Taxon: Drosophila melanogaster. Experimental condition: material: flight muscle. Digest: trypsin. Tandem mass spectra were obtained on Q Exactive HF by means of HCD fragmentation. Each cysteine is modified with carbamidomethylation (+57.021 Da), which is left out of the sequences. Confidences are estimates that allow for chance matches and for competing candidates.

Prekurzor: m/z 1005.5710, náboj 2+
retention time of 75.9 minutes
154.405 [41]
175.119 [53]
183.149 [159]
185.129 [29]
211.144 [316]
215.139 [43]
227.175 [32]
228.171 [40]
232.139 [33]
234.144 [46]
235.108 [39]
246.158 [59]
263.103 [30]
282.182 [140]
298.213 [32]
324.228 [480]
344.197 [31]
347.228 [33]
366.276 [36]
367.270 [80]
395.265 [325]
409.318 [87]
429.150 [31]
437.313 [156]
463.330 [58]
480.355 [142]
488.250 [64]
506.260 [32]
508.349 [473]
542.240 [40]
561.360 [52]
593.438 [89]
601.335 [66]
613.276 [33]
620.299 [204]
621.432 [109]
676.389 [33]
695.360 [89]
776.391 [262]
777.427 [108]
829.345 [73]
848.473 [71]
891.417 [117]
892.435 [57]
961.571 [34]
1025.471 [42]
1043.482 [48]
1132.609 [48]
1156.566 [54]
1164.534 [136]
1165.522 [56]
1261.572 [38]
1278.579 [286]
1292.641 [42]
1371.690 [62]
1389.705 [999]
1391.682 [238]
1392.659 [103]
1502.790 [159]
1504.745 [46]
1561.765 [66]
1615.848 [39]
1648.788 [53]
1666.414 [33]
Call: ALPLLLPCGNLATDTLLSK
How sure: high, 99%
Modified residues: only the fixed ones
Chemical formula: C90H156N22O27S
Calculated monoisotopic mass: 2009.1231 Da
Precursor error: +2.2 ppm
Intensity explained: 62%
Cleavages seen: 13 of 18
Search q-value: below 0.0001
Order taken from the database: A1-L2, G9-L11, T15-L16, S18-K19
Fragment assignments: 183.149 [int. LP-CO]; 185.129 [b2]; 211.144 [int. LP]; 215.139 [int. TL]; 227.175 [int. LL]; 234.144 [y2]; 282.182 [b3]; 324.228 [int. LPL]; 347.228 [y3]; 367.270 [a4]; 395.265 [b4]; 437.313 [int. LPLL]; 480.355 [a5]; 508.349 [b5]; 542.240 [int. PCGNL]; 561.360 [y5]; 593.438 [a6]; 613.276 [int. PCGNLA]; 621.432 [b6]; 676.389 [y6]; 695.360 [y13^2+]; 777.427 [y7]; 848.473 [y8]; 1132.609 [y11]; 1292.641 [y12]; 1371.690 [y13-H2O]; 1389.705 [y13]; 1502.790 [y14]